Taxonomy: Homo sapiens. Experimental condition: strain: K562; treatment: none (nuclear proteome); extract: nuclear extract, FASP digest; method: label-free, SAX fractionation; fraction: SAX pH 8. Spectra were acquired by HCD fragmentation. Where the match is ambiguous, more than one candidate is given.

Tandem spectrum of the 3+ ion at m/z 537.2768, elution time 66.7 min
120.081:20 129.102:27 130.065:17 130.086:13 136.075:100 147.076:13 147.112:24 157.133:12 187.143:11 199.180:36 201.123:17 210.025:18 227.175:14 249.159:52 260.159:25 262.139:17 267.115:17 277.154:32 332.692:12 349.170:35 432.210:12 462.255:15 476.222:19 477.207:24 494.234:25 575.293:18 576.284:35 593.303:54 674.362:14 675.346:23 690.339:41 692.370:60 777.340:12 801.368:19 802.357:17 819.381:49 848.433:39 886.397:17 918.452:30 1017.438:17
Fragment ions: 147.11 (y1 +K), 262.14 (y2 +D), 349.17 (y3 +S), 462.26 (y4 +L), 690.34 (y6 +NN), 819.38 (y7 +E), 918.45 (y8 +V), 494.23 (b4), 593.30 (b5 +V), 692.37 (b6 +V), 129.10 (y1-H2O), 130.09 (y1-NH3), 801.37 (y7-H2O), 802.36 (y7-NH3), 476.22 (b4-H2O), 477.21 (b4-NH3), 575.29 (b5-H2O), 674.36 (b6-H2O), 675.35 (b6-NH3), 201.12 (int. LS)
Peptide candidates:
1. QLHDVVVENNLSDK - very high
Modifications: none; Chemical formula: C68H112N20O25; Precursor error: -1.4 ppm; Intensity explained: 51%; Cleavages seen: 9 of 13; Protein's organism: Homo sapiens; Precursor neutral mass: 1608.809 Da